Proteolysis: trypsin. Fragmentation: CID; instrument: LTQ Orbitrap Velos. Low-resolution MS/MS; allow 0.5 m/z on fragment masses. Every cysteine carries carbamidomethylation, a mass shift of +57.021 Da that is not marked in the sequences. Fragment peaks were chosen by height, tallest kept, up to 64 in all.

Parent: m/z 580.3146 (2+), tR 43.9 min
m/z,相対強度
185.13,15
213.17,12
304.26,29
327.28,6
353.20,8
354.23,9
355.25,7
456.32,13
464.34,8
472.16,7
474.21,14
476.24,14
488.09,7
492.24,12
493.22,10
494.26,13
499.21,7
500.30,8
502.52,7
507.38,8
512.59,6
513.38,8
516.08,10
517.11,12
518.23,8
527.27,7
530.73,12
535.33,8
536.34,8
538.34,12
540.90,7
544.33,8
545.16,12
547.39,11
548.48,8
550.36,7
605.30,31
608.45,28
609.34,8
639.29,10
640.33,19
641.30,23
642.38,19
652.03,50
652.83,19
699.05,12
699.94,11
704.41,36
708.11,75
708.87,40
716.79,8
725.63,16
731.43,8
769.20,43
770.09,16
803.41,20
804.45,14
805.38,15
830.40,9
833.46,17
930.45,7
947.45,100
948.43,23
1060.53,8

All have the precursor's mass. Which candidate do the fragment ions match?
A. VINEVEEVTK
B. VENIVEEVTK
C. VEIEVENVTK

Answer: A, VINEVEEVTK.

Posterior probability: 99%
Fragment ions: 947.45 y8, 704.41 y6, 605.30 y5, 948.43 y8+i, 833.46 y7, 185.13 a2, 474.21 y8²⁺, 476.24 y4, 456.32 b4, 213.17 b2, 530.73 y9²⁺, 538.34 b5-NH3, 1060.53 y9, 930.45 y8-NH3, 527.27 a5, 327.28 b3